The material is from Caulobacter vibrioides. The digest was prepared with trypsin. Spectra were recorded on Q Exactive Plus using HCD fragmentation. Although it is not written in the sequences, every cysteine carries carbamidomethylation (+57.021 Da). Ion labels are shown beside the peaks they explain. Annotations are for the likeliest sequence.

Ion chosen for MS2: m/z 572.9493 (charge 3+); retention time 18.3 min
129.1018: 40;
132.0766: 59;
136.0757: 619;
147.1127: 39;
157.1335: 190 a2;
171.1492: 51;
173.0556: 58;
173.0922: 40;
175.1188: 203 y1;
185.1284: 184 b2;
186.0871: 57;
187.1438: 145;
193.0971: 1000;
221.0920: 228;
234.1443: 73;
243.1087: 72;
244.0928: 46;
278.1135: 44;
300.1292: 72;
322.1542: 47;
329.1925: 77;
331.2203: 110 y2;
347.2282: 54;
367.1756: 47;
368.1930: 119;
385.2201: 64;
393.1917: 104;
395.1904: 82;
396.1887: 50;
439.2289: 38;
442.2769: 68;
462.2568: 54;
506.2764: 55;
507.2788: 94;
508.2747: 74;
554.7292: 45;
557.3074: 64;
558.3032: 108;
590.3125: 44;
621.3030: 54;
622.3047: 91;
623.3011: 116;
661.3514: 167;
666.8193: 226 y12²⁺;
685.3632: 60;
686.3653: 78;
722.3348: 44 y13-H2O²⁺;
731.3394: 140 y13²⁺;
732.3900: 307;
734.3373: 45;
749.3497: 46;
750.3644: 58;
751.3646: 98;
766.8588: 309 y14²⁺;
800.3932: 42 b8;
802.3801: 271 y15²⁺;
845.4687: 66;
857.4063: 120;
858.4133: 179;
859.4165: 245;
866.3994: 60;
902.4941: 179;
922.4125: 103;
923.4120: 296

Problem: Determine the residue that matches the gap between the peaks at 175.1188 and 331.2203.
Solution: The gap is 156.1015, which matches arginine (R), residue mass 156.1011.

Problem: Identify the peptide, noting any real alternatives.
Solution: LAAEGCVVSESAPDRR (prob. 99%)
Likely co-fragmented peptide: GGQGLAAQDLSK/2 at m/z 572.80, with 147.1127 -> y1; 234.1443 -> y2; 243.1087 -> b3; 300.1292 -> b4; 347.2282 -> y3; 462.2568 -> y4; 590.3125 -> y5; 661.3514 -> y6; 732.3900 -> y7; 845.4687 -> y8; 902.4941 -> y9